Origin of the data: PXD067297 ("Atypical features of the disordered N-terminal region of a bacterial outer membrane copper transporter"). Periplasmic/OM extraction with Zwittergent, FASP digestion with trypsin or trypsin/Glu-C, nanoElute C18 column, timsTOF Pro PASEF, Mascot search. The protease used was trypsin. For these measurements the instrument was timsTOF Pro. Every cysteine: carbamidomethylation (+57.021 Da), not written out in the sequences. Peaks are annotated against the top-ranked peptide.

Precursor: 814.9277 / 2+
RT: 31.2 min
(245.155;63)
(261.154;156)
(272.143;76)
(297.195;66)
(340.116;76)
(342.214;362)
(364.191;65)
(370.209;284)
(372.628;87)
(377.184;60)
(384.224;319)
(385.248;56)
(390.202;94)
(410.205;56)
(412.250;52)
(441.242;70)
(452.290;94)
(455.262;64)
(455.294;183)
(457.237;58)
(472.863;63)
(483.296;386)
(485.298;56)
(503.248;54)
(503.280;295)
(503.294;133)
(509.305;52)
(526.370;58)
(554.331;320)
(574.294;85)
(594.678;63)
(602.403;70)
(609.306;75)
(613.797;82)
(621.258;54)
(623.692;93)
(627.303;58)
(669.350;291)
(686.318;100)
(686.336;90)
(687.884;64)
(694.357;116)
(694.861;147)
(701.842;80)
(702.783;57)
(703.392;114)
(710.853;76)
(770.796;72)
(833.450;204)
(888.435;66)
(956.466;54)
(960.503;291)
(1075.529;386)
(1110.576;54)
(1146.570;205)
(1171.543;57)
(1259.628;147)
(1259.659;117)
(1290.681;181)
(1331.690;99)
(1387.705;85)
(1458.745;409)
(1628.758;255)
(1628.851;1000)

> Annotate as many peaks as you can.
y3 +GGK (261.154); y4 +E (390.202); y5 +I (503.280); y7 +TV (703.392); y9 +QE (960.503); y10 +D (1075.529); y11 +A (1146.570); y12 +L (1259.659); y14 +GA (1387.705); y14^2 (694.357); y15 +A (1458.745); b5 (370.209); b6 +L (483.296); b7 +A (554.331); b8 +D (669.350); a5 (342.214); p (1628.851); y14^2 M+1 (694.861)

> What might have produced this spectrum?
AVAGALADQETVIEGGK
Confidence: confident, 99%